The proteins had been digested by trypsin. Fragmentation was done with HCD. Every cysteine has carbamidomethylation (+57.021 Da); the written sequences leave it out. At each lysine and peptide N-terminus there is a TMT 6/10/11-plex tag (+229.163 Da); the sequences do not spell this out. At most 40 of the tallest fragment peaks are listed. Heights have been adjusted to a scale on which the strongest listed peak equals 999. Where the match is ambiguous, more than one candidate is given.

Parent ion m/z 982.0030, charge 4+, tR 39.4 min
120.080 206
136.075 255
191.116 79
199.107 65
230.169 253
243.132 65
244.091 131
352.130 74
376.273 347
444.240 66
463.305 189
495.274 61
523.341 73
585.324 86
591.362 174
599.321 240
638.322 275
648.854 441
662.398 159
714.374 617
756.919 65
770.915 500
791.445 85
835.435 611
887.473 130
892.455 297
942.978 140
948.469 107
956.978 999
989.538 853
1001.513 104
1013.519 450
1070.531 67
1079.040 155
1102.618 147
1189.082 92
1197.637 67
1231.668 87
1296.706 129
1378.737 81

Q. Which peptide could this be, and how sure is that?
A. SAIRDDNPVVMLENELMYGVAFELPTEAQSK - 0.99

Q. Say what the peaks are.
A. {"120.080": "immonium F", "136.075": "immonium Y", "199.107": "internal PT", "230.169": "cleaved tag", "243.132": "internal LE", "244.091": "internal EN", "352.130": "internal MYG", "376.273": "y1", "444.240": "b6^2", "463.305": "y2", "495.274": "y7^2", "591.362": "y3", "599.321": "b9^2", "648.854": "b10^2", "662.398": "y4", "714.374": "b11^2", "770.915": "b12^2", "791.445": "y5", "835.435": "b13^2", "887.473": "b6", "892.455": "b14^2", "948.469": "b15-NH3^2", "956.978": "b15^2", "989.538": "y7", "1001.513": "b7", "1013.519": "b16^2", "1070.531": "b17-NH3^2", "1079.040": "b17^2", "1102.618": "y8", "1189.082": "b19^2", "1197.637": "b9", "1231.668": "y9", "1296.706": "b10", "1378.737": "y10"}

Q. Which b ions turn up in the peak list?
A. b6, b7, b9, b10, b11, b12, b13, b14, b15, b16, b17 and b19.

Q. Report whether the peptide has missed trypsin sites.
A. 1, after R4.